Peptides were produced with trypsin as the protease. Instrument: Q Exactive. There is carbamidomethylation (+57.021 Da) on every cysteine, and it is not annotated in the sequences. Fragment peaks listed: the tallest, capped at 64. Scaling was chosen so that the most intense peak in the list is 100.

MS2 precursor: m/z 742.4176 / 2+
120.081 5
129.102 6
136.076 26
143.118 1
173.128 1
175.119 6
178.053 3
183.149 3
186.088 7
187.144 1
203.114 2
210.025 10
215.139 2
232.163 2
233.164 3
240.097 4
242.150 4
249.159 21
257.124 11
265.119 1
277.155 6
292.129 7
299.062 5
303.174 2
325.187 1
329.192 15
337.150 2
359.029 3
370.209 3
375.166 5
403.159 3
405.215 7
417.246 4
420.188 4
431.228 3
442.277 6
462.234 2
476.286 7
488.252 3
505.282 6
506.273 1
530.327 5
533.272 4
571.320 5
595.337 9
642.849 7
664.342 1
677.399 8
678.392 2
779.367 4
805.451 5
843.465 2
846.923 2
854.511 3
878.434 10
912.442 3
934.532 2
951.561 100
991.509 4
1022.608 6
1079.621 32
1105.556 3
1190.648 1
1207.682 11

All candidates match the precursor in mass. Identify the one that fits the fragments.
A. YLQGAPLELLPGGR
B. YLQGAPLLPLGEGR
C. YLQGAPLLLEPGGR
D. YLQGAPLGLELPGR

D; YLQGAPLGLELPGR.

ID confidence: secure
Labelled peaks:
136.076: Y immonium
175.119: y1
186.088: internal QG
242.150: internal LQ
249.159: a2
257.124: internal QGA
277.155: b2
329.192: y3
370.209: internal LQGA
405.215: b3
442.277: y4
462.234: b4
476.286: y9++
533.272: b5
571.320: y5
595.337: y12-H2O++
854.511: y8
934.532: y9-NH3
951.561: y9
1022.608: y10
1079.621: y11
1190.648: y12-NH3
1207.682: y12